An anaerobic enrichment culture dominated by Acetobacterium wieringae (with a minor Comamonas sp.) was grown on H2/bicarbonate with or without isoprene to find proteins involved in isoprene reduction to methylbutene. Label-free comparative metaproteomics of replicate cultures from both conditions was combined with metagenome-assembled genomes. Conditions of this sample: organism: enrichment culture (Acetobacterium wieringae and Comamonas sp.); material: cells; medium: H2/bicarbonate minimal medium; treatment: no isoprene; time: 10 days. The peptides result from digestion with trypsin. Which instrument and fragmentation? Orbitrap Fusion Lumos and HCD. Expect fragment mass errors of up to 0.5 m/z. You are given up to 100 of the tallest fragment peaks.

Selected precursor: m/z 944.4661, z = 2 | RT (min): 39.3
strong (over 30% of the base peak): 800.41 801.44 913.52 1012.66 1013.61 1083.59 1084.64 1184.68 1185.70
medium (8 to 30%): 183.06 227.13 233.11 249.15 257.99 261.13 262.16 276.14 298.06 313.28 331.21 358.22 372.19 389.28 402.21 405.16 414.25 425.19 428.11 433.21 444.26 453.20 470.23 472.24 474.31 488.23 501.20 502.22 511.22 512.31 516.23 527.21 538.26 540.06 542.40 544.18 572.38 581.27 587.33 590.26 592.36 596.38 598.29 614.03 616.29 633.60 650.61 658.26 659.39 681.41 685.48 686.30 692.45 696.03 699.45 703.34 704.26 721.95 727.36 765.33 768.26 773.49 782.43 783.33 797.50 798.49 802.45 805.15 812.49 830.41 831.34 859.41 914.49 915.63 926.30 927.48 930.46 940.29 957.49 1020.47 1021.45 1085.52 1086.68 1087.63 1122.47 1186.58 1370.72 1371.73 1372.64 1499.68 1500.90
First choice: LFQEWTAVIPNPDDSR (99%)
Monoisotopic mass: 1886.9163 Da
Precursor mass error: +0.7 ppm
Explained intensity: 42%
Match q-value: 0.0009
Labelled peaks: 262.16 -> y2, 703.34 -> y6, 800.41 -> y7, 913.52 -> y8, 1012.66 -> y9, 1083.59 -> y10, 542.40 -> y10²⁺, 1184.68 -> y11, 1370.72 -> y12, 1499.68 -> y13, 261.13 -> b2, 389.28 -> b3, 704.26 -> b5, 782.43 -> y7-H2O, 372.19 -> b3-NH3, 501.20 -> b4-NH3, 859.41 -> b7-NH3, 957.49 -> b8-H2O, 801.44 -> y7 isotope, 914.49 -> y8 isotope, 1013.61 -> y9 isotope, 1084.64 -> y10 isotope, 1371.73 -> y12 isotope